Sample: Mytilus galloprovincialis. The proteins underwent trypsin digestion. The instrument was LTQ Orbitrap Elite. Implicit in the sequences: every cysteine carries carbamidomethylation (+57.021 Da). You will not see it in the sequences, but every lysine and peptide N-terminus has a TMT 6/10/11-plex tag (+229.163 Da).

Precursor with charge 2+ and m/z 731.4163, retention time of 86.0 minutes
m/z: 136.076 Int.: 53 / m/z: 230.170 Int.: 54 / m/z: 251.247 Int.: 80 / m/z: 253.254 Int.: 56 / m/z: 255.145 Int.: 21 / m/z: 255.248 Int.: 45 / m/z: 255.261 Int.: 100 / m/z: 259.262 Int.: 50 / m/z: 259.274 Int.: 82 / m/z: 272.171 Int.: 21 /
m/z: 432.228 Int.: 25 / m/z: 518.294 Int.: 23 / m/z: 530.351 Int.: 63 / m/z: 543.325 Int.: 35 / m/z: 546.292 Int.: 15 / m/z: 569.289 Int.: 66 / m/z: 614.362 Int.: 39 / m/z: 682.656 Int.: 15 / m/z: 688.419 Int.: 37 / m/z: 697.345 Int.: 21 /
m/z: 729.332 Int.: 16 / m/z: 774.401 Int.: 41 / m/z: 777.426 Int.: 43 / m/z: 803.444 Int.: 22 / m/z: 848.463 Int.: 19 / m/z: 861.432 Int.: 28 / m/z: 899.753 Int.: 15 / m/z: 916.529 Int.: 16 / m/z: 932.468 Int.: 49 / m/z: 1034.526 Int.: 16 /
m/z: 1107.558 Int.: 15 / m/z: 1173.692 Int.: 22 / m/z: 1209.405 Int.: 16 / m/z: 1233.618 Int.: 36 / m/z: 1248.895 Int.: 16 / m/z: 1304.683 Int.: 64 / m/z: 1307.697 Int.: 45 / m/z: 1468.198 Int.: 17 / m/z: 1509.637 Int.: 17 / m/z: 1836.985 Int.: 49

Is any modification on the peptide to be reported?
No, nothing to report.

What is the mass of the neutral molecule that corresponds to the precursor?
Subtract 1.00728 from the m/z and multiply the result by 2: 1460.818 Da.

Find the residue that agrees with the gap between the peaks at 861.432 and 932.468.
They sit 71.036 apart, and that matches alanine (A) (residue mass 71.037).

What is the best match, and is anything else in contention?
1) GCVLDSAPGK (probable)

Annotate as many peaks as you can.
ion	m/z
y3	530.351
y5	688.419
y6	803.444
y7	916.529
b3	546.292
b5	774.401
b6	861.432
b7	932.468
a3	518.294
tag ion	230.170

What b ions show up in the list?
b3, b5, b6 and b7.